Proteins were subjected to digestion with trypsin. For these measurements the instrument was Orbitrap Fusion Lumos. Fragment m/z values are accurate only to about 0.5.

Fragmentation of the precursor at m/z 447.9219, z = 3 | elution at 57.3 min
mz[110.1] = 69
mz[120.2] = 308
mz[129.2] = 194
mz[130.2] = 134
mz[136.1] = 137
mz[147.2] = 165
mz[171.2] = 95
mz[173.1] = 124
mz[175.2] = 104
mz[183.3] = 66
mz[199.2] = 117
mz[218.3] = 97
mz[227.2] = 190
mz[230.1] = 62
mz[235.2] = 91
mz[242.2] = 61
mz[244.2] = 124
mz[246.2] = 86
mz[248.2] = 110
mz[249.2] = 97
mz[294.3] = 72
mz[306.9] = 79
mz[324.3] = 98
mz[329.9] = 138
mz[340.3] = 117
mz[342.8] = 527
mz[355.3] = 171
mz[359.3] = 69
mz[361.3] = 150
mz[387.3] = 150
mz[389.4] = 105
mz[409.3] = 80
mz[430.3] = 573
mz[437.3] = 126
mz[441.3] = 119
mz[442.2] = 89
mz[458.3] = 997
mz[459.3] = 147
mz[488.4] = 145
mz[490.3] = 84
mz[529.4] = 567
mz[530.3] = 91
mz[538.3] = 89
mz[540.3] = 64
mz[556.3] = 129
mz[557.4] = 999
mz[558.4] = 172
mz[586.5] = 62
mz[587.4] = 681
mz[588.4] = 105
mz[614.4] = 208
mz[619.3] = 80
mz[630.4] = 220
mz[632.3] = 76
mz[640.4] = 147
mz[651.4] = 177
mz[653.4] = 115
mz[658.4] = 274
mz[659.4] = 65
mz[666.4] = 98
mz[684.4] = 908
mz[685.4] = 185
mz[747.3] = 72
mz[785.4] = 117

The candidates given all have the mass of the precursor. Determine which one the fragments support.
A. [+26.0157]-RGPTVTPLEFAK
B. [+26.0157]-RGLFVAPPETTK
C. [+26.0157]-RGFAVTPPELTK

C, sequence [+26.0157]-RGFAVTPPELTK. How many b and y ions does each candidate match? 4 for A, 5 for B and 17 for C.

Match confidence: probable
Fragment ions: imm F at 120.2, y(1)-H2O at 129.2, y(1) at 147.2, b(1) at 183.3, y(2) at 248.2, y(5)++ at 294.3, b(6)++ at 329.9, y(6)++ at 342.8, a(3) at 359.3, y(3) at 361.3, b(3) at 387.3, a(4) at 430.3, b(4) at 458.3, b(4) iso1 at 459.3, y(4) at 490.3, a(5) at 529.4, b(5)-NH3 at 540.3, b(5) at 557.4, b(5) iso1 at 558.4, y(5) at 587.4, y(5) iso1 at 588.4, b(6)-H2O at 640.4, b(6) at 658.4, b(6) iso1 at 659.4, y(6) at 684.4, y(6) iso1 at 685.4, y(7) at 785.4